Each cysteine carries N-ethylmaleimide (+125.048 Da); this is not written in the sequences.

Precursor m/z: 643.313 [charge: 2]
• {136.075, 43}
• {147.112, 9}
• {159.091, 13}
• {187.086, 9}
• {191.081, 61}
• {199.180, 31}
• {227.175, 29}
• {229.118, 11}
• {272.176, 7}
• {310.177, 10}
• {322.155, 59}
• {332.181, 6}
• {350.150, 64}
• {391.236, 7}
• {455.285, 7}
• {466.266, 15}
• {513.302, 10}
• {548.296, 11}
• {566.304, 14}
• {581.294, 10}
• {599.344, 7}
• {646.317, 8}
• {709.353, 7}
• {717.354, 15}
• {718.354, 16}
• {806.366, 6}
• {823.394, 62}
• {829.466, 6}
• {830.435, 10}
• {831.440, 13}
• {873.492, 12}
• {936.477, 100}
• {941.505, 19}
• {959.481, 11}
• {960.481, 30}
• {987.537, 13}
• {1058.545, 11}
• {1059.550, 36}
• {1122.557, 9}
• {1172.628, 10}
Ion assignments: 147.11 (y1), 310.18 (y2), 466.27 (y4), 581.29 (y5), 709.35 (y6), 823.39 (y7), 936.48 (y8), 1122.56 (y9), 350.15 (b2), 391.24 (y3-H2O), 806.37 (y7-NH3), 322.16 (a2), 136.08 (imm Y), 159.09 (imm W)
Sequences that fit:
1) YWINQDGVYK | very high
Mods: none
Formula: C61H84N14O17
Calculated monoisotopic mass: 1284.6139 Da
Explained intensity: 50%
Backbone bonds with an ion: 8 of 9
Cleavage: one end was not made by the enzyme
Stretches of unproven order: G7-V8

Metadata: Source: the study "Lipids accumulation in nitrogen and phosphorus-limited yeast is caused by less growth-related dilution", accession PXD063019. The study covers Yarrowia lipolytica and Rhodotorula toruloides. The sample: strain: IFO0880; material: cells; method: label-free data-dependent acquisition, Orbitrap Fusion Lumos. The digesting enzyme was trypsin. Peptide fragmentation: HCD.